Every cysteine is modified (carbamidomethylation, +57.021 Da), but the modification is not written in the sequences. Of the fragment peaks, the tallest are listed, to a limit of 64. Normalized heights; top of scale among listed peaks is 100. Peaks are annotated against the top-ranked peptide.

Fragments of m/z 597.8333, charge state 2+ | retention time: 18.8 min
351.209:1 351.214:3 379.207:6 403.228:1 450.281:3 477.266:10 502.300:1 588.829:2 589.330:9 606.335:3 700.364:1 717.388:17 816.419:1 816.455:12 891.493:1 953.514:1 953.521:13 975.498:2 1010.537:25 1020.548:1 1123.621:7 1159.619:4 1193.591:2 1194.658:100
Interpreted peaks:
351.214  a4+
379.207  b4+
403.228  y3+
477.266  y8++
502.300  y4+
588.829  precursor-H2O++
589.330  y5+
606.335  b6+
700.364  y6-NH3+
717.388  y6+
816.455  y7+
953.514  y8+
1010.537  y9+
1020.548  b10+
1123.621  y10+
1194.658  precursor+
Match: ALGHVQSVVER, 99%
Modified residues: none
Molecular formula: C51H87N17O16
Calculated monoisotopic mass: 1193.6517 Da
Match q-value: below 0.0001
Precursor neutral mass: 1193.652 Da
Stretches of unproven order: V9-E10

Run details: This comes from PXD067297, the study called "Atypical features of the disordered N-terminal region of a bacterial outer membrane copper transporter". Organism(s): Caulobacter vibrioides NA1000. Sample details: strain: NA1000; medium: PYE. Proteins were subjected to digestion with trypsin. MS instrument: timsTOF Pro.